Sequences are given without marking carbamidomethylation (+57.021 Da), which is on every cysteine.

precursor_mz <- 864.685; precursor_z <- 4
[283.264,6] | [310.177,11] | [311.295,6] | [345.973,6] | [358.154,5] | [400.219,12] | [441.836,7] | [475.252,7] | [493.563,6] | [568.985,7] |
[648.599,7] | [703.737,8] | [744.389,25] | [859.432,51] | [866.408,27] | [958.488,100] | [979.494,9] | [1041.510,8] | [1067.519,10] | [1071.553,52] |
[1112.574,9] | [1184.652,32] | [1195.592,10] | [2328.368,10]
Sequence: EGMSQSNNPSKEELDLIITNALIVDYTGIYK
Probability correct: 60%
Observed mass: 3454.711 Da
Peak assignments: y2 310.177 | y6 744.389 | y7 859.432 | y8 958.488 | y9 1071.553 | y10 1184.652 | ITNA internal 400.219

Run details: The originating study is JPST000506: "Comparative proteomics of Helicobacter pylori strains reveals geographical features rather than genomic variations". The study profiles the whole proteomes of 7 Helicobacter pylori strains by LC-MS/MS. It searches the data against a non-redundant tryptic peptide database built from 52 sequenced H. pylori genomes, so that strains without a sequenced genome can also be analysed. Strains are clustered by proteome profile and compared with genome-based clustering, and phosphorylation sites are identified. Proteolysis was carried out with trypsin.